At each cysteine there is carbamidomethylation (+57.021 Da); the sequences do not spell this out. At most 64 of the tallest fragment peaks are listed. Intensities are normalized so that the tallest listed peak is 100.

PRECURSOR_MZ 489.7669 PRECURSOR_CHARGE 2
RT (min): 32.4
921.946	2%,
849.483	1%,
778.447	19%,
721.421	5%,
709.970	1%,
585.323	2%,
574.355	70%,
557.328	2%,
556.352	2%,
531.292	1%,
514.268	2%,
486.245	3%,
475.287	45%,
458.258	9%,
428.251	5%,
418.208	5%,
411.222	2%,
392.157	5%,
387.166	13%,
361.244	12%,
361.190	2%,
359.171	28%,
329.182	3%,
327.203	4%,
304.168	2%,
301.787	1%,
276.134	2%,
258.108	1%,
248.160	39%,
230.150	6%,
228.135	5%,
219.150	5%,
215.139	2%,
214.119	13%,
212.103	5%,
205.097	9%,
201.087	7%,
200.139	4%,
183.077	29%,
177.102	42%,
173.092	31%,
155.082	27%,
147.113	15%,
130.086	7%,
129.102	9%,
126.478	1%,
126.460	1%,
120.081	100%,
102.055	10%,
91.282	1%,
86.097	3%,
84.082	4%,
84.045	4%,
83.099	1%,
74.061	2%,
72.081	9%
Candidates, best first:
#1 EAGFVNITK	high
Mods: none
Monoisotopic mass: 977.5182 Da
Error: +1.1 ppm
Intensity explained: 86%
Protein's organism: Sordaria macrospora
Stretches of unproven order: none
Assignments:
- 72.081: immonium V
- 74.061: immonium T
- 84.045: immonium E-H2O
- 84.082: immonium K-NH3
- 86.097: immonium L/I
- 102.055: a1+
- 120.081: immonium F
- 129.102: y1-H2O+
- 130.086: y1-NH3+
- 147.113: y1+
- 173.092: a2+
- 177.102: internal GF-CO
- 183.077: b2-H2O+
- 200.139: internal NI-CO
- 201.087: b2+
- 205.097: internal GF
- 214.119: internal VN
- 215.139: internal IT
- 228.135: internal NI
- 230.150: y2-H2O+
- 248.160: y2+
- 258.108: b3+
- 276.134: internal AGF
- 304.168: internal GFV
- 327.203: internal VNI
- 329.182: internal NIT
- 361.190: internal FVN
- 361.244: y3+
- 387.166: b4-H2O+
- 418.208: internal GFVN
- 428.251: internal VNIT
- 458.258: y4-NH3+
- 475.287: y4+
- 557.328: y5-NH3+
- 574.355: y5+
- 721.421: y6+
- 778.447: y7+
- 849.483: y8+

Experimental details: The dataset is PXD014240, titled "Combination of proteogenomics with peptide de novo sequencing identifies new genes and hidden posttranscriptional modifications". Sample source (organism): Sordaria macrospora. The sample: strain: R19027 (wild type); genotype: wild type; genome: PRJNA391581; material: mycelium; time: 7 days; medium: BMM liquid medium; method: trypsin digestion, pH 8. Proteins were proteolysed with trypsin.